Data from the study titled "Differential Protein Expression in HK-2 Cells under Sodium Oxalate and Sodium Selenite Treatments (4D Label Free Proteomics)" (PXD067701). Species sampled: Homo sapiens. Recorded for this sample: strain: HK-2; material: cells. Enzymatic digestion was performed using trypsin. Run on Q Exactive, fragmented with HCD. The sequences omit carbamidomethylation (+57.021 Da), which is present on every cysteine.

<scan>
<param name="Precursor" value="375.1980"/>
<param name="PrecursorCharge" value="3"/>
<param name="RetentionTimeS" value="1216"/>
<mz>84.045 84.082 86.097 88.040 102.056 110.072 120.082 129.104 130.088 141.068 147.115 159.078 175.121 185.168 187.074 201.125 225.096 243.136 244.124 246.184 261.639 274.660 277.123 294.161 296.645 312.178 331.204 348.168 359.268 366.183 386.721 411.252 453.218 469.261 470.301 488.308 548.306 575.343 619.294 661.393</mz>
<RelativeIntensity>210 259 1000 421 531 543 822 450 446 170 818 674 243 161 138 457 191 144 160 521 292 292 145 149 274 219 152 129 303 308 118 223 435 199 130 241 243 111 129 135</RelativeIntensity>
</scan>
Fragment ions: y1 (175.121) | y2 (312.178) | y3 (411.252) | y4 (548.306) | y4^2 (274.660) | y5 (661.393) | y5^2 (331.204) | y7^2 (469.261) | b2 (187.074) | y6-H2O^2 (386.721) | b6-H2O^2 (348.168) | a1 (88.040) | a2 (159.078) | int EI (243.136) | int FE (277.123) | imm E-H2O (84.045) | imm L/I (86.097) | imm E (102.056) | imm H (110.072) | imm F (120.082)
Shortlist:
- DAFEIHVHR - 0.99
Chemical formula: C50H74N16O14 | Theoretical neutral mass: 1122.5570 Da | Bond coverage: 6 of 8 | From protein: Dystroglycan 1 (DAG1, Q14118) | Protein positions: 589-597